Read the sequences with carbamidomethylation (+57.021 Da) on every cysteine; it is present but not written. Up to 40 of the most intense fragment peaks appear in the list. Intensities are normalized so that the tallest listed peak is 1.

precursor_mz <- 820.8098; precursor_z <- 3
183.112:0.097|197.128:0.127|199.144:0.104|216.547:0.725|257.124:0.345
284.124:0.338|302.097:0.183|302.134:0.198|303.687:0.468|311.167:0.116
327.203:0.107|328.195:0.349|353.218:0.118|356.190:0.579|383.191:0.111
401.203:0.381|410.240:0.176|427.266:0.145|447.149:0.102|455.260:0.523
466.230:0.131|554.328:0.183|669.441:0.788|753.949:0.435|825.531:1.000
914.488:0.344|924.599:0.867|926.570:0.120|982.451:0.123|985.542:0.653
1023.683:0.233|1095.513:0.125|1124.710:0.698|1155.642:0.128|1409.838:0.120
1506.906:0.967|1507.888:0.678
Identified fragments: [(669.441, "y6"), (825.531, "y8 +GV"), (924.599, "y9 +V"), (1023.683, "y10 +V"), (1124.710, "y11 +T"), (1409.838, "y14 +ADV"), (1506.906, "y15 +P"), (753.949, "y15 2+"), (356.190, "b5"), (455.260, "b6 +V"), (554.328, "b7 +V"), (328.195, "a5"), (427.266, "a6"), (197.128, "VP internal"), (199.144, "VV internal"), (257.124, "GAGA internal"), (284.124, "PAD internal"), (302.134, "VSD internal"), (327.203, "GAVV internal"), (353.218, "VGVP internal"), (383.191, "DVPA internal"), (401.203, "VVSD internal")]
Hits:
- VGAGAVVVSDVPADVTVVGVPAKVVR: 90%
Molecular formula: C110H190N30O33
Intensity explained: 68%
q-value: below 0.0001
Observed mass: 2459.408 Da
Order not fixed by the main ion series: V1-A5, V8-V11, A13-V15, G19-V20, P21-R26

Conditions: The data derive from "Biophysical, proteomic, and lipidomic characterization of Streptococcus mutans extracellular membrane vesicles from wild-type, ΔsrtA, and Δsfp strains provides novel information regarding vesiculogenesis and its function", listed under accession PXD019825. The origin of the sample is Streptococcus mutans serotype C. Enzymatic digestion was performed using trypsin. The spectra were recorded on Q Exactive HF.